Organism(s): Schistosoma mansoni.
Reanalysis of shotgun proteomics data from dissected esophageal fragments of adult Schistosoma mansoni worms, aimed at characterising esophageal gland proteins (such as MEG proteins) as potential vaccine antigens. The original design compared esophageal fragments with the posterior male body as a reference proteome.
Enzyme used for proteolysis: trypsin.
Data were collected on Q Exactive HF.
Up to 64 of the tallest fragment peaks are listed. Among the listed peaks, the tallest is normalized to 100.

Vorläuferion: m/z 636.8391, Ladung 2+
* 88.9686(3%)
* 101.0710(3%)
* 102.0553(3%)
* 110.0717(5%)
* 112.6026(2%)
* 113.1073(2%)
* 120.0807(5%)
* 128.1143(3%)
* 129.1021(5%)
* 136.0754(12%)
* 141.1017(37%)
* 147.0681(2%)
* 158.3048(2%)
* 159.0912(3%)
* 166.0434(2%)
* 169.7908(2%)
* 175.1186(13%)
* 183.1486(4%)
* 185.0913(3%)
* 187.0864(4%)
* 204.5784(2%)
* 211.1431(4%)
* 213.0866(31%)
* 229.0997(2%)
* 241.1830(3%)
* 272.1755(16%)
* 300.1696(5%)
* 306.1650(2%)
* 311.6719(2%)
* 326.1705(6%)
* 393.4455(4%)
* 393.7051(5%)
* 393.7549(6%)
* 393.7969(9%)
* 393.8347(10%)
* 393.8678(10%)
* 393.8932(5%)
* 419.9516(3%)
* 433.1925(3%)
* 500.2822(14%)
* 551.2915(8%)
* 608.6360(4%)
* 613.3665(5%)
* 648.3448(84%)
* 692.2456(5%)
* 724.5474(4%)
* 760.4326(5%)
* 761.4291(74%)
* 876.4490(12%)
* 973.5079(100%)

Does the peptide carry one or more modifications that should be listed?
No, nothing to report.

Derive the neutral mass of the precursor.
The neutral mass is 1271.664 Da, from (m/z − 1.00728) × 2.

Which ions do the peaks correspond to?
{"y1 +R": 175.1186, "y5": 551.2915, "y6 +P": 648.3448, "y7 +L": 761.4291, "y8 +D": 876.4490, "y9 +P": 973.5079, "b2 +LW": 300.1696, "a2": 272.1755, "int. LP-CO": 183.1486, "int. PD-CO": 185.0913, "int. LP": 211.1431, "int. PD": 213.0866, "int. PDL": 326.1705, "imm F": 120.0807, "imm W": 159.0912}

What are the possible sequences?
LWPDLPAFGTR, probability 99%

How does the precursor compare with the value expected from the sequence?
Theory gives m/z 636.8404; the error is then -2.0 ppm.

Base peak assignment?
mz=973.5079; ion=y9; description=the last 9 residues (PDLPAFGTR), charge 1+

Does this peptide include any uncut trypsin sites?
Count: 0.